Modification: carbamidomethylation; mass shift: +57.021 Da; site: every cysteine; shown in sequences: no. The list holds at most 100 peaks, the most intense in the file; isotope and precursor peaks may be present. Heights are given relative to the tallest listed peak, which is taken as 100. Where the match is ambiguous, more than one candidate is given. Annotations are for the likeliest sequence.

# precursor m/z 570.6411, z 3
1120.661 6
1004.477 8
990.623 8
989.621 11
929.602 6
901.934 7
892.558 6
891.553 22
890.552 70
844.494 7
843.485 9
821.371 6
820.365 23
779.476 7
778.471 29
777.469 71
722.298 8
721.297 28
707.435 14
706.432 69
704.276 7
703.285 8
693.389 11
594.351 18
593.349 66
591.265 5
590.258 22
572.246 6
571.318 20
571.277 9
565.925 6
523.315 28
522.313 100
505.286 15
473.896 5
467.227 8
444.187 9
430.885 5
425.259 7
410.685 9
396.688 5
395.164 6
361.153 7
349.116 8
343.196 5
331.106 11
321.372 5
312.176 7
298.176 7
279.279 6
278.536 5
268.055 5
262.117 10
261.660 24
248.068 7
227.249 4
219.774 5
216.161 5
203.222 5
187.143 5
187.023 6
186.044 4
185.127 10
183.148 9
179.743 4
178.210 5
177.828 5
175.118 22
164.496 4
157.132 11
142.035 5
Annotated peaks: internal-LA-CO (157.13), y1 (175.12), internal-LA (185.13), b2 (248.07), y4²⁺ (261.66), y2 (312.18), b3-H2O (331.11), internal-TIQ (343.20), b3 (349.12), y3 (425.26), b4-H2O (444.19), y4-NH3 (505.29), y4 (522.31), y4 iso1 (523.32), b5-H2O (572.25), b5 (590.26), b5 iso1 (591.27), y5 (593.35), y5 iso1 (594.35), b6-H2O (703.29), b6-NH3 (704.28), y6 (706.43), y6 iso1 (707.44), b6 (721.30), b6 iso1 (722.30), y7 (777.47), y7 iso1 (778.47), y7 iso2 (779.48), b7 (820.37), b7 iso1 (821.37), y8 (890.55), y8 iso1 (891.55), y8 iso2 (892.56), y9 (989.62), y9 iso1 (990.62), b9 (1004.48), y10 (1120.66)
Peptide candidates:
1) CSTIQMVLALAPLHR	99%
Mods: only the fixed ones; Formula: C74H128N22O20S2; Theoretical neutral mass: 1708.9117 Da; Precursor error: -6.0 ppm; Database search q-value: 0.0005; Specificity: one end was not made by the enzyme

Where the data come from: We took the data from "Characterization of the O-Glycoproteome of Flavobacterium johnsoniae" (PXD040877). Biological source: Flavobacterium johnsoniae UW101. Experimental condition: strain: UW101; material: soluble fraction; extract: SDS-PAGE gel bands, trypsin digest. Enzyme used for proteolysis: trypsin. Recorded on Orbitrap Fusion Lumos.